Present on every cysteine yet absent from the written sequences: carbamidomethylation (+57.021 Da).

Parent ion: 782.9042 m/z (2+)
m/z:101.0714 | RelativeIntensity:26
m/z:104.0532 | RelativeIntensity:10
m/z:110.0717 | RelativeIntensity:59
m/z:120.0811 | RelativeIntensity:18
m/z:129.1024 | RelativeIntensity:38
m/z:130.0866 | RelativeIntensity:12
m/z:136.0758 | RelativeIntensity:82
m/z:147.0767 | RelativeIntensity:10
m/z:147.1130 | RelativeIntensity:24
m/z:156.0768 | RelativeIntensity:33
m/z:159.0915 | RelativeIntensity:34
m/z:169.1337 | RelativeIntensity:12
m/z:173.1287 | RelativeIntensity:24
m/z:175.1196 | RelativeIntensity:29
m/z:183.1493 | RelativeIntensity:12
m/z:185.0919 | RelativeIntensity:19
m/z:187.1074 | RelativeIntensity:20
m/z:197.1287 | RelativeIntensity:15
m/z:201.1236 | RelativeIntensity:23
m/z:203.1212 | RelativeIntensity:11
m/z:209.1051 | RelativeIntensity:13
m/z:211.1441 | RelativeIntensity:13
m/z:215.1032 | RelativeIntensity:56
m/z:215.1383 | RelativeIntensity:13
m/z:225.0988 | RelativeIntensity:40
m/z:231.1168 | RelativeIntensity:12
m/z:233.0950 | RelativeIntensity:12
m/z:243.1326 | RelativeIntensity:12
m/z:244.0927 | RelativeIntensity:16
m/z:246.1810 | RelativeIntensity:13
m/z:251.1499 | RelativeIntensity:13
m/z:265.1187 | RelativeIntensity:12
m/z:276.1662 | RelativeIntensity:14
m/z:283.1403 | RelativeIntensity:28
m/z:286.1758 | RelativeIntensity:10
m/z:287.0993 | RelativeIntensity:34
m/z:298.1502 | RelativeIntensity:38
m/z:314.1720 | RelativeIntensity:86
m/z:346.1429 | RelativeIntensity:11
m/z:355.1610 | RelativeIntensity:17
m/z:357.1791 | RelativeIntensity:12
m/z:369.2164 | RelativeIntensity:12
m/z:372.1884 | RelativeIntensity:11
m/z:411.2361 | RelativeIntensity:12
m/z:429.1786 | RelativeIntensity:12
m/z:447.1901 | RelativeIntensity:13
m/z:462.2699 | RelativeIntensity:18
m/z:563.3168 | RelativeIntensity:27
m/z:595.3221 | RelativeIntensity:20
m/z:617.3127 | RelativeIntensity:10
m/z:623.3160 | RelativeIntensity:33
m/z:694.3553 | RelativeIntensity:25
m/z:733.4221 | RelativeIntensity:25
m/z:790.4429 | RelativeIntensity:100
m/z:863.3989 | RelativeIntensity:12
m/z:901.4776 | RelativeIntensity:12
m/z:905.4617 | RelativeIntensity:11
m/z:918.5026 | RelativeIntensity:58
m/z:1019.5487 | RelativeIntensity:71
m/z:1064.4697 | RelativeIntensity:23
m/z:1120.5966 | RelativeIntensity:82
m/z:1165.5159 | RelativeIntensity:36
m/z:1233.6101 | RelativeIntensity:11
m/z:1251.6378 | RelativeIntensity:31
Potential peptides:
- VDVMTTQGGLTSVTR: near certain
Elemental formula: C64H113N19O24S | Intensity explained: 50% | Bonds covered: 11 of 14 | Protein: DNA-directed RNA polymerase II subunit RPB1 (RPO21, P04050) | Protein's organism: Saccharomyces cerevisiae | Neutral mass: 1563.794 Da
Fragment annotation: 101.07 immonium Q; 104.05 immonium M; 173.13 internal VT-CO; 175.12 y1; 187.11 a2; 197.13 internal LT-H2O; 201.12 internal VT; 203.12 internal VM-CO; 215.10 b2; 215.14 internal LT; 231.12 internal VM; 233.10 internal MT; 276.17 y2; 286.18 a3; 314.17 b3; 346.14 internal DVM; 447.19 internal DVMT; 462.27 y4; 563.32 y5; 617.31 y12-H2O²⁺; 733.42 y7; 790.44 y8; 901.48 y9-NH3; 918.50 y9; 1019.55 y10; 1120.60 y11; 1251.64 y12

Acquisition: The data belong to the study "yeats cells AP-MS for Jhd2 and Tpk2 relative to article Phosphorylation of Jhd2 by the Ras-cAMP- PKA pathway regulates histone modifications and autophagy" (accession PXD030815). The sample comes from Saccharomyces cerevisiae. Recorded for this sample: material: affinity-purified protein complexes from cell lysate; medium: YPD rich medium; time: grown to OD600 1.0; extract: anti-FLAG or IgG bead affinity purification, on-bead trypsin digest. Peptides were produced with trypsin as the protease. Instrument: Q Exactive HF; fragmentation: HCD.